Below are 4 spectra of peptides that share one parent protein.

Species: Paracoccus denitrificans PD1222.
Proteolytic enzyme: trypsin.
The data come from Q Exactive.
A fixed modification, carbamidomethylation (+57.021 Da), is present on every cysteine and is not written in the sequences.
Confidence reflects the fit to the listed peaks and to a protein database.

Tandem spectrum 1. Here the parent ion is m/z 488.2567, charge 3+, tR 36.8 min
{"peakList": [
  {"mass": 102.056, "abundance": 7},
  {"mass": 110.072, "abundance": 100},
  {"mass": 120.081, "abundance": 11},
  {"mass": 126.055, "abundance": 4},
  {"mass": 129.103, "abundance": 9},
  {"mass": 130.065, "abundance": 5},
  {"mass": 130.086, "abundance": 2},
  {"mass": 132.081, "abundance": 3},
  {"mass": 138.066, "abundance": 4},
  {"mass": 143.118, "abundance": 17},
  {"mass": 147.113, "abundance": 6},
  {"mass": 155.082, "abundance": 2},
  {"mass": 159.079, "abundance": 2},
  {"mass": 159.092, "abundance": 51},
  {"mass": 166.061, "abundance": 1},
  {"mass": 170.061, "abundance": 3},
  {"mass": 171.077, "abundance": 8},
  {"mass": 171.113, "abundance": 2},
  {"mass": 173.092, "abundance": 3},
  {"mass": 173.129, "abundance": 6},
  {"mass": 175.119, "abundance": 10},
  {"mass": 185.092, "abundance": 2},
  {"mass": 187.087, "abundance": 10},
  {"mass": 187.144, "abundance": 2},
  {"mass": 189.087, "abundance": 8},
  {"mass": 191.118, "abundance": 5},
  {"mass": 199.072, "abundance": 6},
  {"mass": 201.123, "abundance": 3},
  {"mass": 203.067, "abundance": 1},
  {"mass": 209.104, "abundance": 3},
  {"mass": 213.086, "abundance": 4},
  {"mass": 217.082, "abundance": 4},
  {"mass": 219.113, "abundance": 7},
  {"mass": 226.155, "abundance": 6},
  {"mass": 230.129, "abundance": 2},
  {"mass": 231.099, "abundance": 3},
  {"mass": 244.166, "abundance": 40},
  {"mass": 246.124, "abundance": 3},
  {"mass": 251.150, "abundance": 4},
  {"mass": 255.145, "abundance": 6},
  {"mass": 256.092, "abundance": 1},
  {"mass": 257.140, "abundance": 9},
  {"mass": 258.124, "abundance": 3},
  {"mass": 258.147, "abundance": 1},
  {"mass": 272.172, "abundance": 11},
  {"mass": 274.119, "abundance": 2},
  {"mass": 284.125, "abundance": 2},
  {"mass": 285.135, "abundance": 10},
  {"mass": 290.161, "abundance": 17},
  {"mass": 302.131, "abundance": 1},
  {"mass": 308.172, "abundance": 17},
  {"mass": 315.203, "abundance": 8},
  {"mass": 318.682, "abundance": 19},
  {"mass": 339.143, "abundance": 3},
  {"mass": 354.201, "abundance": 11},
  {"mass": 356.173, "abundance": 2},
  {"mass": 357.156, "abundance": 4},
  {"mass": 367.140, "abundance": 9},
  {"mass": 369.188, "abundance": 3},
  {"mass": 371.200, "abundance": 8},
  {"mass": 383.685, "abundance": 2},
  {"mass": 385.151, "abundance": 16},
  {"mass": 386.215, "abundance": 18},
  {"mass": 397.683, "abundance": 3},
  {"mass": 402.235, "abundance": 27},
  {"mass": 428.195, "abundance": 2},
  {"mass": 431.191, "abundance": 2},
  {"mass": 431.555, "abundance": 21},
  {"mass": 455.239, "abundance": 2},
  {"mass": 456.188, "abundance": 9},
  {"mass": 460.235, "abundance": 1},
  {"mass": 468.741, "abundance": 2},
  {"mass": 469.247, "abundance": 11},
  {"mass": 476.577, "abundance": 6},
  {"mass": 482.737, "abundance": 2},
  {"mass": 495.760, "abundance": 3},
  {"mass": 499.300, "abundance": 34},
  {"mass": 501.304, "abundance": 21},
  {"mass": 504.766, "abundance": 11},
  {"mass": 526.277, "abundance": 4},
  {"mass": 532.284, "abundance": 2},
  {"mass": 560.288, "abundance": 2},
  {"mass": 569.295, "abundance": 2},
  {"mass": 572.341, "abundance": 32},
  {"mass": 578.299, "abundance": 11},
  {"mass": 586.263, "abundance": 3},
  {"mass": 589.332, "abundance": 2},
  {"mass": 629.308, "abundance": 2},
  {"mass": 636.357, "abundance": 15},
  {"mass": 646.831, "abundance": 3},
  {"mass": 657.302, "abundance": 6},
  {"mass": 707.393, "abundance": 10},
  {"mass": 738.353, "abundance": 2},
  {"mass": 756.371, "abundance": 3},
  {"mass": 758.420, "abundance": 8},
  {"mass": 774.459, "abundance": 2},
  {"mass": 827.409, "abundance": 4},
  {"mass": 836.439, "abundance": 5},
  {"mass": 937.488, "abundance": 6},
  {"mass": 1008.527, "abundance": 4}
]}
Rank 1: GLHFATEAHLNPR (0.99)
Labelled peaks: imm H 110.07, y4 499.30, y11+++ 431.56, y5++ 318.68, y3 386.22, b3 308.17, b3-H2O 290.16, a2 143.12, y5 636.36, y2 272.17, y6++ 354.20, y9++ 504.77, y10++ 578.30, imm F 120.08, y8++ 469.25, int. HF 285.14, y1 175.12, y6 707.39, int. HF-CO 257.14, imm E 102.06, int. FA 219.11, y8 937.49, y2-NH3 255.15, int. FA-CO 191.12, y7 836.44, b5 526.28, b8 827.41, int. LH 251.15, int. TE-H2O 213.09, y9 1008.53, y11++ 646.83, int. AH 209.10, y9-H2O++ 495.76, int. TE 231.10, int. AT 173.09, b7 756.37, y3-NH3 369.19, b2 171.11, b9++ 482.74, y10-H2O++ 569.30, b7-H2O 738.35, b4 455.24, int. HFA 356.17, int. AT-H2O 155.08

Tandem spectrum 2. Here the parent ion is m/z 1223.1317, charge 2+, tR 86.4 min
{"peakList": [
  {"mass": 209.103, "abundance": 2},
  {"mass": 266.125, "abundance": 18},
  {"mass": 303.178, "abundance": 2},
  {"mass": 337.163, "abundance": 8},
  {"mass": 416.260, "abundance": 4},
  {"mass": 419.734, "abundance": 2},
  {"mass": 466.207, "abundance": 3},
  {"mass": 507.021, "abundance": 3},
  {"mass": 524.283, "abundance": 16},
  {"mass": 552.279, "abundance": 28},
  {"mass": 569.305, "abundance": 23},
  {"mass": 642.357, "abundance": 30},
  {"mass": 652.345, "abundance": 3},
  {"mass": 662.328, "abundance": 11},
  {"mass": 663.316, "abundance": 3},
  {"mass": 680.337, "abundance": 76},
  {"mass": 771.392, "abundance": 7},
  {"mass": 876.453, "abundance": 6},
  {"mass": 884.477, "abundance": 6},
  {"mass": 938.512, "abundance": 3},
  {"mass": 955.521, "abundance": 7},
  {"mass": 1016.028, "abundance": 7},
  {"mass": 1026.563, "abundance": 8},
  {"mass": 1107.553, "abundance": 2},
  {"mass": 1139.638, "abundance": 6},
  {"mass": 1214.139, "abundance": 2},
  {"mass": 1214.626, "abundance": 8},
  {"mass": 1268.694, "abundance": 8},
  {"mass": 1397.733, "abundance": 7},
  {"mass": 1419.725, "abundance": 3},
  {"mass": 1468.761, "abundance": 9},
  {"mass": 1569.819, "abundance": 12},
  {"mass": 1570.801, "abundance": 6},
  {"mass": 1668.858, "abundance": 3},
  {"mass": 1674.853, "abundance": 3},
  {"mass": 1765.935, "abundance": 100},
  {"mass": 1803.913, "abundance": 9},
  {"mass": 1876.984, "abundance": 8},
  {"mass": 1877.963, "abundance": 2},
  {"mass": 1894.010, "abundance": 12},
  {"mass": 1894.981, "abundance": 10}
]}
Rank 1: LTEAHQPVTAEEIAALEPELAGR (0.99)
Labelled peaks: y17 1765.94, b6 680.34, y6 642.36, b5 552.28, int. HQ 266.13, a5 524.28, y15 1569.82, y18 1894.01, b6-H2O 662.33, y14 1468.76, b17 1803.91, y12 1268.69, prec-NH3++ 1214.63, int. AHQ 337.16, y18-NH3 1876.98, y10 1026.56, y13 1397.73, y9 955.52, y19++ 1016.03, y7 771.39, y11 1139.64, y8 884.48, b8 876.45, y4 416.26, int. EAHQ 466.21, a6 652.35, b16 1674.85, y16 1668.86, b13 1419.73, b6-NH3 663.32, y9-NH3 938.51, b21++ 1107.55, prec-H2O++ 1214.14, int. AH 209.10, y3 303.18

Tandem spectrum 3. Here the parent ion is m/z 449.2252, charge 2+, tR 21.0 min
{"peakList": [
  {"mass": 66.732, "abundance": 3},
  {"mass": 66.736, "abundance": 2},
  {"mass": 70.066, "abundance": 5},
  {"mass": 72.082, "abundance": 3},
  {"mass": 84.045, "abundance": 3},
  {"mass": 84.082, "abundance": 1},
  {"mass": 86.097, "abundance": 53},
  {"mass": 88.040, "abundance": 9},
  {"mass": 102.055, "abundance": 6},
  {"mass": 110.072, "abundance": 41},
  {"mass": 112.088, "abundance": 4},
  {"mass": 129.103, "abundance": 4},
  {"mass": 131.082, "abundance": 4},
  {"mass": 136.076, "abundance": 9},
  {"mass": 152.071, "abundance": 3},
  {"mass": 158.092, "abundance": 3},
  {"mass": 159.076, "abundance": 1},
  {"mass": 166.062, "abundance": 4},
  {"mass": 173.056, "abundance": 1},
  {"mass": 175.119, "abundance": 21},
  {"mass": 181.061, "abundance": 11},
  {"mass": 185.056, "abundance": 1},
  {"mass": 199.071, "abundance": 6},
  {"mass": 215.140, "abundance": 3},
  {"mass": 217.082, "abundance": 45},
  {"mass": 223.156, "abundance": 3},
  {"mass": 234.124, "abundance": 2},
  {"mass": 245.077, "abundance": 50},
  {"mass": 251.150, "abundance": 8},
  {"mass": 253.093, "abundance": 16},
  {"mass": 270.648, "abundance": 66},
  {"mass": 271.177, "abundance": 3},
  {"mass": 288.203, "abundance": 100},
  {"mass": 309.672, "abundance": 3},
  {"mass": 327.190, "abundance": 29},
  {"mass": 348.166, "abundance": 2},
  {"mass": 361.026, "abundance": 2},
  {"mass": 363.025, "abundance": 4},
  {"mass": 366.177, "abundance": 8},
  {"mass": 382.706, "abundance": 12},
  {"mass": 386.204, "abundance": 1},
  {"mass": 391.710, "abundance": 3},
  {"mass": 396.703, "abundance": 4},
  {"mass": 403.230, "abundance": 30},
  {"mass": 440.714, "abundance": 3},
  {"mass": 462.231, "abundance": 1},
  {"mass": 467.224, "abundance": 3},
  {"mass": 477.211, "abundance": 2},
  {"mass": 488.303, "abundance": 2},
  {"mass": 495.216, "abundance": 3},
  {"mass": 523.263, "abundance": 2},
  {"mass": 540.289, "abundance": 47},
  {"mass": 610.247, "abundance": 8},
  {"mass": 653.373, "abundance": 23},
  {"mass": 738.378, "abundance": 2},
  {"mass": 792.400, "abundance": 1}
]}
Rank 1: DELHDLR (0.99)
Labelled peaks: y2 288.20, y4++ 270.65, imm L/I 86.10, b2 245.08, y4 540.29, a2 217.08, imm H 110.07, y3 403.23, y5++ 327.19, y5 653.37, y1 175.12, int. HD 253.09, y6-H2O++ 382.71, a1 88.04, b5 610.25, int. LHD 366.18, int. LH 251.15, imm E 102.06, imm R-NH3 112.09, y6++ 391.71, b4 495.22, imm E-H2O 84.05, y2-NH3 271.18, prec-NH3++ 440.71, int. LH-CO 223.16, y1-NH3 158.09, a4 467.22, b4-H2O 477.21, y4-NH3 523.26, y3-NH3 386.20

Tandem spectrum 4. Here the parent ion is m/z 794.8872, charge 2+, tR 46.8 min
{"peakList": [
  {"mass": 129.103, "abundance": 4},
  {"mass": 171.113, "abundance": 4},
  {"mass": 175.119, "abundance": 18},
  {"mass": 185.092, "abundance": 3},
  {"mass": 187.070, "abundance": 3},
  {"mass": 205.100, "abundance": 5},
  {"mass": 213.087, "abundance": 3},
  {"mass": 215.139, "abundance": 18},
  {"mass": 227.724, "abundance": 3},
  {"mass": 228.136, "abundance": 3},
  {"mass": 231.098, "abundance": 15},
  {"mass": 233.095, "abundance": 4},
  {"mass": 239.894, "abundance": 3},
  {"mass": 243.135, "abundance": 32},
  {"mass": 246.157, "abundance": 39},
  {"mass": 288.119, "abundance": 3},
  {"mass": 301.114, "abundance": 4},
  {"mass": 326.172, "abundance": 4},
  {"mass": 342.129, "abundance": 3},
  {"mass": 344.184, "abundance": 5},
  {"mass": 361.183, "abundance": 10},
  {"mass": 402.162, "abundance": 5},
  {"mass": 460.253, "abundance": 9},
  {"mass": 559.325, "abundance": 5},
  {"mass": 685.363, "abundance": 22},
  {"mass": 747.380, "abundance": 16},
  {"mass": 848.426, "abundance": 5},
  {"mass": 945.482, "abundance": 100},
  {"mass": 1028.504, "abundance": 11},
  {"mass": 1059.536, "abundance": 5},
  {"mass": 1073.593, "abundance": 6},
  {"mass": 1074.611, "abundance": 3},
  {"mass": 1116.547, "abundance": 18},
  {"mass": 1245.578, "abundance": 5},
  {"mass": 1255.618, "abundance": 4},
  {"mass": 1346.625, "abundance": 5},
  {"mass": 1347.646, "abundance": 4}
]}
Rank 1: IETEGNPTGMVVDAR (0.99)
Labelled peaks: y9 945.48, y2 246.16, b2 243.14, y11 1116.55, a2 215.14, y1 175.12, y7 747.38, int. ET 231.10, y3 361.18, y4 460.25, y8 848.43, y12 1245.58, y5 559.33, b3 344.18, y10 1059.54, int. TEGN 402.16, y13 1346.63, int. EGN 301.11, b3-H2O 326.17, int. TEG 288.12, int. ET-H2O 213.09, int. EG 187.07

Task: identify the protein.
Glycine oxidase (Pden_0041, A1AY14).

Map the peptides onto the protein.
LTEAHQPVTAEEIAALEPELAGR (103-125), GLHFATEAHLNPR (129-141), IETEGNPTGMVVDAR (158-172), DELHDLR (178-184).

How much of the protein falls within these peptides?
58 of 325 residues, which is 18%.